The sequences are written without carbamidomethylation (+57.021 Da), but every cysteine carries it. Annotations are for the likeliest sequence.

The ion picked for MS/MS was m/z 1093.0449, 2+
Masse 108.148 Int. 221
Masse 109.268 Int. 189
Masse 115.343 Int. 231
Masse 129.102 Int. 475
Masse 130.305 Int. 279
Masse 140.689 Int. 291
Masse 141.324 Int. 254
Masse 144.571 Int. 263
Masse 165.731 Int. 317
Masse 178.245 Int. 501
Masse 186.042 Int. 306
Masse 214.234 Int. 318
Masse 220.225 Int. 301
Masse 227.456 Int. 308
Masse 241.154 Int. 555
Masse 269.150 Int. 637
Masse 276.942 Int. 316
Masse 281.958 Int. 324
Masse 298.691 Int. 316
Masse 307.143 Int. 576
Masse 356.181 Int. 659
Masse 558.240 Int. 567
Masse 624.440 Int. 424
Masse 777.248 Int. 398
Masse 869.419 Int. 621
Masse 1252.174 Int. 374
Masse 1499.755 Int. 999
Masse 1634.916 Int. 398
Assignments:
- 307.143: y2+
- 869.419: y8+
- 1499.755: y14+
- 269.150: b2+
- 356.181: b3+
- 558.240: b5+
- 129.102: y1-H2O+
- 241.154: a2+
Call: (+26.02)-IESSDKPIYGVTTGFGSLCK
Match confidence: 0.40
Also possible: anything else (confidence 0.60)

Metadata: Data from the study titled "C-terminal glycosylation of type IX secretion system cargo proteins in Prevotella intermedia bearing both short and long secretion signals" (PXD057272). Sampled organism(s): Prevotella intermedia ATCC 25611 = DSM 20706. Recorded for this sample: strain: ATCC 25611; medium: brain-heart infusion and tryptic soy broth with hemin, vitamin K and cysteine; time: 24 h growth. The protease here was trypsin. Run on Orbitrap Fusion Lumos.